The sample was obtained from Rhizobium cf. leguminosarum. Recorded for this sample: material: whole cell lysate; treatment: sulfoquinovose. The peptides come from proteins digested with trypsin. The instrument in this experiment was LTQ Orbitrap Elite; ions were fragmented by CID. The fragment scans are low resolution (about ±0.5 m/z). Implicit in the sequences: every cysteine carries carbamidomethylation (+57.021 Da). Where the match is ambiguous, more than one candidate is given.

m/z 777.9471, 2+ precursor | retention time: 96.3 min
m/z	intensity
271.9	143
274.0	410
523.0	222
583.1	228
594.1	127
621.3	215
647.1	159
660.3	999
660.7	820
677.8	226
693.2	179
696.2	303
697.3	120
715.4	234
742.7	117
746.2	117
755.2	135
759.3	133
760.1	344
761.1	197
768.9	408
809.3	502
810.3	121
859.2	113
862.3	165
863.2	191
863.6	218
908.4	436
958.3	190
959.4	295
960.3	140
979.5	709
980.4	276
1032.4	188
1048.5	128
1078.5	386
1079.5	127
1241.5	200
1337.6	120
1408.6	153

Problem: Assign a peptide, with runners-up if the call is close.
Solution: EALYVAVLLHDIAK (secure)

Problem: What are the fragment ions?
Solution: [(583.1, "y5"), (696.2, "y6"), (809.3, "y7"), (908.4, "y8"), (979.5, "y9"), (1078.5, "y10"), (1241.5, "y11"), (621.3, "y11++"), (677.8, "y12++"), (647.1, "b6"), (746.2, "b7"), (859.2, "b8"), (1337.6, "b12"), (1408.6, "b13"), (768.9, "precursor-H2O++"), (697.3, "y6 13C"), (810.3, "y7 13C"), (980.4, "y9 13C"), (1079.5, "y10 13C")]

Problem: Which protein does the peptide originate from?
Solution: Bifunctional uridylyltransferase/uridylyl-removing enzyme (glnD, Q9RAE4, Rhizobium leguminosarum), residues 525 to 538 (not unique: other genes encoding it, 2).

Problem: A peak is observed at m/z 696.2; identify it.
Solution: m/z 696.2 corresponds to y6, i.e. the last 6 residues (LHDIAK), charge 1+.